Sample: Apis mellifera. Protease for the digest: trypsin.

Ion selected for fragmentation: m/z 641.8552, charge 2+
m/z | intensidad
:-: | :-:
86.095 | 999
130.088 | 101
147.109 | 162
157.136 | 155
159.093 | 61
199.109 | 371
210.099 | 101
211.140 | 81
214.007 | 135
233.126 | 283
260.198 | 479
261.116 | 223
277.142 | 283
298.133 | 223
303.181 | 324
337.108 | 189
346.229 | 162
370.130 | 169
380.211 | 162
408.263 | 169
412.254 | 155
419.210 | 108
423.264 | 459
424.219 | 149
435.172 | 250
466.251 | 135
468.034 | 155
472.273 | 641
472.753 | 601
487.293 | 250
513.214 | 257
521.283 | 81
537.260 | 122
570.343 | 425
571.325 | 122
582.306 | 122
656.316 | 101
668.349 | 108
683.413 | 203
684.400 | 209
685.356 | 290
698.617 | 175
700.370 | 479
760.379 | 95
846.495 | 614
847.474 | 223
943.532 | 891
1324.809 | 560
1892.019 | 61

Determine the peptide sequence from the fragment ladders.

For precursor m/z 641.8552 and charge 2+: neutral mass 1281.696 Da.

y series, read from the C-terminus, beginning at water plus a proton (19.018):
y1 147.109: +128.091 = K
y2 260.198: +113.089 = L/I
y3 423.264: +163.066 = Y
y4 570.343: +147.079 = F
y5 683.413: +113.070 = L/I
y6 846.495: +163.082 = Y
y7 943.532: +97.037 = P
From the final y ion to the full peptide (MH+): 339.17 = a gap that this step does not resolve

Partial sequence: {339.17}PYLFYLK. Each L may be isoleucine.

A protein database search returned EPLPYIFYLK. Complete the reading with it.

The gap of 339.17 is EPL, calculated 339.179.
Total: 1281.701 Da calculated, 1281.696 Da from the precursor.

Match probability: 99%
Assignments: 147.109 = y1 | 260.198 = y2 | 423.264 = y3 | 570.343 = y4 | 683.413 = y5 | 846.495 = y6 | 943.532 = y7 | 472.273 = y7++ | 130.088 = y1-NH3 | 582.306 = b5-H2O | 199.109 = a2 | 424.219 = internal YIF | 487.293 = internal LPYI | 521.283 = internal PYIF | 86.095 = immonium L/I